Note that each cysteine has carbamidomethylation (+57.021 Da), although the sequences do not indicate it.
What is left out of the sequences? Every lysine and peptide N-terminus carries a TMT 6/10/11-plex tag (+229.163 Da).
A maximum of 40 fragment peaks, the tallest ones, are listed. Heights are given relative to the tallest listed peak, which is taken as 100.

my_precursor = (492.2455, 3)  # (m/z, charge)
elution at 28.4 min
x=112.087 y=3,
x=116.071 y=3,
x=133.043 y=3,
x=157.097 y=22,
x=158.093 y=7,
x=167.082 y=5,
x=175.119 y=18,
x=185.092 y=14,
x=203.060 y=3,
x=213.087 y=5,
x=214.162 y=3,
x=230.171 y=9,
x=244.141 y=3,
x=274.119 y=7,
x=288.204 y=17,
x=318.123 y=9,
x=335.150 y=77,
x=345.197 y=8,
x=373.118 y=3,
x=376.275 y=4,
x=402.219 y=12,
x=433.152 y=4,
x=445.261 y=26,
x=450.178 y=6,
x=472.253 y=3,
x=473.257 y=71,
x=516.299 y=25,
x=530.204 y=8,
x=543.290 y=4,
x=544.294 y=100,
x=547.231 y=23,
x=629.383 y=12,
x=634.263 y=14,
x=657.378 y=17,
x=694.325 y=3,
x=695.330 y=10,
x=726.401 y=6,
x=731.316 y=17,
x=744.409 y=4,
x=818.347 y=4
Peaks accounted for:
- 544.29: b4
- 335.15: y2
- 473.26: b3
- 445.26: a3
- 516.30: a4
- 547.23: y4
- 157.10: internal SP-CO
- 175.12: y1
- 731.32: y6
- 657.38: b5
- 634.26: y5
- 185.09: internal SP
- 629.38: a5
- 402.22: b2
- 230.17: whole tag
- 318.12: y2-NH3
- 345.20: b1
- 530.20: y4-NH3
- 274.12: y4++
- 158.09: y1-NH3
- 450.18: y3
- 726.40: b6-H2O
- 213.09: internal PD
- 167.08: internal SP-H2O
- 433.15: y3-NH3
- 744.41: b6
- 818.35: y7
- 112.09: imm. R-NH3
- 373.12: internal PDC
- 133.04: imm. C(cam)
Peptide call: DGAALSPSPDCR (confident, 99%)
Precursor mass error: +4.2 ppm; Intensity explained: 91%; Cleavages seen: 11 of 11; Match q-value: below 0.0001; Source protein: Titin (Ttn, A2ASS6); Protein positions: 4475-4486; Taxon: Mus musculus; Measured neutral mass: 1473.715 Da; Residues whose order the peaks leave open: none

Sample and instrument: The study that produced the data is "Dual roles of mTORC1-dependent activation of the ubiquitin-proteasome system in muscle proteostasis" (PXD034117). The sample material stems from Mus musculus. Conditions of this sample: material: skeletal muscle. The peptides come from proteins digested with trypsin. The experiment used Q Exactive HF as its mass spectrometer.